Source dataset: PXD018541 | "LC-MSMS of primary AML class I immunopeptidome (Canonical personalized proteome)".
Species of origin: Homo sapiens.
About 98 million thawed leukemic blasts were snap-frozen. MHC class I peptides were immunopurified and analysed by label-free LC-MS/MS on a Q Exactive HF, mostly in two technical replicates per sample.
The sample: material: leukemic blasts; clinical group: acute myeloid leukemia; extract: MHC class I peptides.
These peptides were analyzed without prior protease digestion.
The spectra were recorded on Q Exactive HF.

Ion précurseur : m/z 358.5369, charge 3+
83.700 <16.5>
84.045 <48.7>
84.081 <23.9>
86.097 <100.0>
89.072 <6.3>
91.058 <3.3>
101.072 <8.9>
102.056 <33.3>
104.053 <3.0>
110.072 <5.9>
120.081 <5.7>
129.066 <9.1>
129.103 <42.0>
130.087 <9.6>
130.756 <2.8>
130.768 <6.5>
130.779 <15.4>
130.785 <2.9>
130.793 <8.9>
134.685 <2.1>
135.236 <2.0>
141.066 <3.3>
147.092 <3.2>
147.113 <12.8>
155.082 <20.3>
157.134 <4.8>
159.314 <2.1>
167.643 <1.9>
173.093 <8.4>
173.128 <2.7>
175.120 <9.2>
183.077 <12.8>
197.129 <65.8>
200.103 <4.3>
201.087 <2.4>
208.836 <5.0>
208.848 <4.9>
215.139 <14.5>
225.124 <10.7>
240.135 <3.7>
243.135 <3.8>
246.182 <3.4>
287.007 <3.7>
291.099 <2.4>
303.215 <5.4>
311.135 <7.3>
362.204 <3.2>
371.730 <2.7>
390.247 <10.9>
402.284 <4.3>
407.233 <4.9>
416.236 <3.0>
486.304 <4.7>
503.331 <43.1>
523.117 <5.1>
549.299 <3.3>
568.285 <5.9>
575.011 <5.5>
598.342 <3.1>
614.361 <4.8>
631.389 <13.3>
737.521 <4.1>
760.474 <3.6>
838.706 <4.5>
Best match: ELEAQTRVK (prob. 99%)
Molecular formula: C45H80N14O16
Theoretical neutral mass: 1072.5877 Da
Error: +1.1 ppm
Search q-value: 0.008
Neutral mass: 1072.589 Da
Order not shown by the fragments: E1-L2, E3-A4
Identified fragments: 147.11 = y1, 246.18 = y2, 402.28 = y3, 503.33 = y4, 631.39 = y5, 416.24 = y7^2+, 243.14 = b2, 129.10 = y1-H2O, 130.09 = y1-NH3, 486.30 = y4-NH3, 614.36 = y5-NH3, 407.23 = y7-H2O^2+, 225.12 = b2-H2O, 102.06 = a1, 215.14 = a2, 84.05 = Imm-E-H2O, 84.08 = Imm-K-NH3, 86.10 = Imm-L/I, 101.07 = Imm-Q